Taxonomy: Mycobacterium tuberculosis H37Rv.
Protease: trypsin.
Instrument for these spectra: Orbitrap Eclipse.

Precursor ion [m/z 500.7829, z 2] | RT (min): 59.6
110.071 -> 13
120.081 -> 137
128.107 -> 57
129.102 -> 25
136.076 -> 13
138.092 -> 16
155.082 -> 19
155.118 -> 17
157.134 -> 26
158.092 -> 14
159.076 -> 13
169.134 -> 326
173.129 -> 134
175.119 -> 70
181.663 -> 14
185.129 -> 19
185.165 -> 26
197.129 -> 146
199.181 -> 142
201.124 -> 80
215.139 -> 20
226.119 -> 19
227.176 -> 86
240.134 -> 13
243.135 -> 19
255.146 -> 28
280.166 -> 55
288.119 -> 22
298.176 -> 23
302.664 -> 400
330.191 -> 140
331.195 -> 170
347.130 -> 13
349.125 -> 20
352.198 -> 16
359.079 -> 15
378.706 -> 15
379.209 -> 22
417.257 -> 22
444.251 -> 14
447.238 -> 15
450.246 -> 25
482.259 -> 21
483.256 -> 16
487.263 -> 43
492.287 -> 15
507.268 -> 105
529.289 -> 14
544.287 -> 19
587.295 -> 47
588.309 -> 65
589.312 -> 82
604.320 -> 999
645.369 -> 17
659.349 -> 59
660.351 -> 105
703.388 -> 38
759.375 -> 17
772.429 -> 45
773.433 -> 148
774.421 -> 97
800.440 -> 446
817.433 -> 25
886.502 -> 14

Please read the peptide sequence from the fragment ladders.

The precursor m/z of 500.7829 at charge 2+ translates to a neutral mass of 999.551 Da.

The y ladder begins at 19.018 (water plus a proton) and is read from the C-terminus:
y1 175.119: +156.101 = R
y3 379.209: +204.090 = a gap that fits F + G (order open)
y4 450.246: +71.037 = A
y5 507.268: +57.022 = G
y6 604.320: +97.052 = P
y7 703.388: +99.068 = V
y8 800.440: +97.052 = P
Gap from the last y ion to MH+: 200.12 = a gap that fits L/I + S, or T + V (order open)

From the N-terminus, the b series, with one proton (1.007) as its origin:
b2 201.124: +200.117 = a gap that fits L/I + S, or T + V (order open)
b3 298.176: +97.052 = P

These singly charged ions give only part of the sequence: [200.117]PVPGA[204.090]R.

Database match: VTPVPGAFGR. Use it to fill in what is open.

200.117: VT, 200.116 by calculation
204.090: FG, 204.090 by calculation
The peptide's calculated mass is 999.550 Da.

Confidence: secure, 99%
Labelled peaks: 120.081 imm(F), 155.082 internal PG, 158.092 y1-NH3, 169.134 internal PV-CO, 173.129 a2, 175.119 y1, 197.129 internal PV, 201.124 b2, 226.119 internal PGA, 280.166 b3-H2O, 298.176 b3, 302.664 y6^2+, 352.198 y7^2+, 379.209 y3, 450.246 y4, 507.268 y5, 587.295 y6-NH3, 604.320 y6, 703.388 y7, 800.440 y8
Apparently also in the isolation window: LLLATGSAPR, charge 2, m/z 499.80; its peaks: 227.176 b2, 487.263 y5, 588.309 y6, 659.349 y7, 772.429 y8